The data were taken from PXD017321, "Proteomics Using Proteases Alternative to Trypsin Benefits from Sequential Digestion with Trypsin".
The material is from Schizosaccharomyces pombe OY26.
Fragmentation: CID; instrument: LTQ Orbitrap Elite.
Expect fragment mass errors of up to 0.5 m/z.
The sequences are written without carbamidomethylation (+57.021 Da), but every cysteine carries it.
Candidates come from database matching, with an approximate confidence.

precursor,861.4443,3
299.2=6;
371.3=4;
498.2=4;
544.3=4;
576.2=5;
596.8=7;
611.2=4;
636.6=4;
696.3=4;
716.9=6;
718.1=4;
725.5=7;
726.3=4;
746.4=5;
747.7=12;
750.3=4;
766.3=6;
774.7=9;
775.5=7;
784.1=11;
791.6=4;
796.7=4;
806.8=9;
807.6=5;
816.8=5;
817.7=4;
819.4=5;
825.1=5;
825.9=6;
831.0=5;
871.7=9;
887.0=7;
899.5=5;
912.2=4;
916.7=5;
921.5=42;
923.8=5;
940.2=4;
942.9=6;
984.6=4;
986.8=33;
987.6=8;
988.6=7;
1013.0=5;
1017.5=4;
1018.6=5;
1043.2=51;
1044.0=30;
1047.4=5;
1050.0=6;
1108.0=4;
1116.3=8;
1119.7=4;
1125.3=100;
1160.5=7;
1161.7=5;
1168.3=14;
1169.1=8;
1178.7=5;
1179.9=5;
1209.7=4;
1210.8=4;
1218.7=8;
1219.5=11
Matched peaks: 371.3 [b_3], 498.2 [y_4], 596.8 [b_11^2], 611.2 [y_5], 774.7 [b_15^2], 784.1 [y_21-H2O^3], 921.5 [b_17^2], 986.8 [b_18^2], 1017.5 [y_8-NH3], 1043.2 [b_19^2], 1168.3 [b_21^2], 1218.7 [b_22^2]
Plausible peptides:
1. DVRPDKIAPSLGSIVEYMLYSTQ (90%)
Error: +0.5 ppm
Share of listed intensity explained: 32%
Bond coverage: 8 of 22
Protein: Importin subunit beta-2 (kap104, O14089)
Species: Schizosaccharomyces pombe